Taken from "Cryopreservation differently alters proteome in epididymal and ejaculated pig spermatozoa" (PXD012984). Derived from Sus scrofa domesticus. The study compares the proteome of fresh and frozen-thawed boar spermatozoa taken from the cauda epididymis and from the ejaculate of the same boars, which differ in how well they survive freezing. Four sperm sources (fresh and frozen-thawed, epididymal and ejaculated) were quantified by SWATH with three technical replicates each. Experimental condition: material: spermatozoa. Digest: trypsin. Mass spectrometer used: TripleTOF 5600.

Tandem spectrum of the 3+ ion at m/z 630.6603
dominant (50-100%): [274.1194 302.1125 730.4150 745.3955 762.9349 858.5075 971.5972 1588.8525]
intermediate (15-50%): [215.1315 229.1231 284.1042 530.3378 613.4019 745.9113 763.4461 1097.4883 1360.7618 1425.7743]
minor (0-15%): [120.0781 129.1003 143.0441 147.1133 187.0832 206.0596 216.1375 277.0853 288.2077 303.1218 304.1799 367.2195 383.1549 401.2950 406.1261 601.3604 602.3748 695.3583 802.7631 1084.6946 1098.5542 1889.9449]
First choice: DWVEM[Oxidation]ELLKEAELIR 0.99
Modifications: oxidation on M5 | Elemental formula: C84H136N20O27S | Theoretical neutral mass: 1888.9605 Da | Precursor error: -0.7 ppm | Share of listed intensity explained: 61%
Fragment matches: a2 = 274.1194 | int EM[Oxidation] = 277.0853 | b2-H2O = 284.1042 | y2 = 288.2077 | b2 = 302.1125 | y3 = 401.2950 | y4 = 530.3378 | y5 = 601.3604 | y6 = 730.4150 | y12²⁺ = 745.3955 | y7 = 858.5075 | y8 = 971.5972 | y9 = 1084.6946 | y11 = 1360.7618 | y13 = 1588.8525